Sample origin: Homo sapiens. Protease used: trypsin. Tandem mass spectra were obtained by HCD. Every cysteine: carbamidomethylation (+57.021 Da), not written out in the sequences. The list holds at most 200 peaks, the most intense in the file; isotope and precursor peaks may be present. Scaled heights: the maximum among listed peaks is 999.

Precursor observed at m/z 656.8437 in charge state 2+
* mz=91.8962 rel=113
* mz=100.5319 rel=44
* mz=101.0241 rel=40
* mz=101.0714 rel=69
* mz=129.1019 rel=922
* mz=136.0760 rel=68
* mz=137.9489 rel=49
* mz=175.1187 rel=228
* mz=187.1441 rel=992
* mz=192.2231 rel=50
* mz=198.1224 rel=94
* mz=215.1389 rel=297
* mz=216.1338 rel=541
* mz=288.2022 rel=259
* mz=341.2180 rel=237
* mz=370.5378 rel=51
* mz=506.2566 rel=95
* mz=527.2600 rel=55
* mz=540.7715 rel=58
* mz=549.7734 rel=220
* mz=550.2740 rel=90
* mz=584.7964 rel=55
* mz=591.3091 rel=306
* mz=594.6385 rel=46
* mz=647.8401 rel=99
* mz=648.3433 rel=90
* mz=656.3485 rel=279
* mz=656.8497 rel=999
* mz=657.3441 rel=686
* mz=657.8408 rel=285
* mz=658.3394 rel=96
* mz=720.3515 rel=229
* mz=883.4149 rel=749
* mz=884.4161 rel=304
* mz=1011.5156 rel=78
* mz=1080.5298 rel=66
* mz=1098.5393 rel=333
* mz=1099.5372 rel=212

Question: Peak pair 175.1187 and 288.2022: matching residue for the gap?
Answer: Measured gap 113.0835 versus residue mass 113.0841: a match to leucine or isoleucine (L/I).

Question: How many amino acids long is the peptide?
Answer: 11 amino acid residues.

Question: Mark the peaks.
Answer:
175.1187 → y1 +R
288.2022 → y2 +I
591.3091 → y5 +SSE
720.3515 → y6 +E
883.4149 → y7 +Y
1011.5156 → y8 +K
506.2566 → y8++
1098.5393 → y9 +S
549.7734 → y9++
215.1389 → b2 +TL
1080.5298 → y9-H2O
540.7715 → y9-H2O++
187.1441 → a2
647.8401 → p-H2O++
198.1224 → int SK-H2O
216.1338 → int SK
136.0760 → immonium Y
550.2740 → y9++ M+1
648.3433 → p-H2O++ M+1
884.4161 → y7 M+1
1099.5372 → y9 M+1

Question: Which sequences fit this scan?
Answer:
1. TLSKYESSEIR | 0.99

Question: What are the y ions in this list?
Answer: y1, y2, y5, y6, y7, y8 and y9.

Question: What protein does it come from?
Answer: Protein disulfide isomerase CRELD2 (CRELD2, Q6UXH1), residues 64 to 74.

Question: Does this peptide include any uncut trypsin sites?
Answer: Missed cleavages: 1; C-terminal to K4.

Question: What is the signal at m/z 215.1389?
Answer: You are looking at b2 at m/z 215.1389, which corresponds to the first 2 residues (TL), charge 1+.